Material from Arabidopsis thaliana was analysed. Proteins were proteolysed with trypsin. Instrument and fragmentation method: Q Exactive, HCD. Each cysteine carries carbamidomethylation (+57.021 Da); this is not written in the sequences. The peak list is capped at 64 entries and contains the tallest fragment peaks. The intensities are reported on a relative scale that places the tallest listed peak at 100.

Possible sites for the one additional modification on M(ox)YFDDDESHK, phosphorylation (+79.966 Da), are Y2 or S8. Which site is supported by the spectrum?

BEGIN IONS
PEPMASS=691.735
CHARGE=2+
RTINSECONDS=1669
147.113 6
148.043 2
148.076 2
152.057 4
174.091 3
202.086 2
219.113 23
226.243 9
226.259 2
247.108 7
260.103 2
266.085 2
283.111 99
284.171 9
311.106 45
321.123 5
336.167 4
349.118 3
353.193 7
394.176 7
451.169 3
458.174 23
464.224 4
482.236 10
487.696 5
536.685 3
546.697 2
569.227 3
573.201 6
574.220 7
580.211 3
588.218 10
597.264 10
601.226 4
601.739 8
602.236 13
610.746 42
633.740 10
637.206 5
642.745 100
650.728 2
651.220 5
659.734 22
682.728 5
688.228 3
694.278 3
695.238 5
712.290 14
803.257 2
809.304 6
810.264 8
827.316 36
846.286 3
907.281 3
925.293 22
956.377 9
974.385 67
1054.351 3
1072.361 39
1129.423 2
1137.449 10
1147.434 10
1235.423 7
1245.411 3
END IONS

S8 fits b2 at 311.106, b3 at 458.174 and y8 at 1072.361; the alternative, Y2, fails to. The modification is assigned to S8: M(ox)YFDDDES(ph)HK.

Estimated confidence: secure, 99%
Annotation:
147.113 y1
284.171 y2
451.169 y3
580.211 y4
695.238 y5
810.264 y6
925.293 y7
1072.361 y8
536.685 y8++
1235.423 y9
311.106 b2
458.174 b3
573.201 b4
688.228 b5
803.257 b6
353.193 y3-H3PO4
482.236 y4-H3PO4
597.264 y5-H3PO4
712.290 y6-H3PO4
827.316 y7-H3PO4
907.281 y7-H2O
974.385 y8-H3PO4
1054.351 y8-H2O
487.696 y8-H3PO4++
1137.449 y9-H3PO4
569.227 y9-H3PO4++
247.108 b2-CH4SO
394.176 b3-CH4SO
283.111 a2
642.745 precursor-H3PO4++
659.734 precursor-CH4SO++
682.728 precursor-H2O++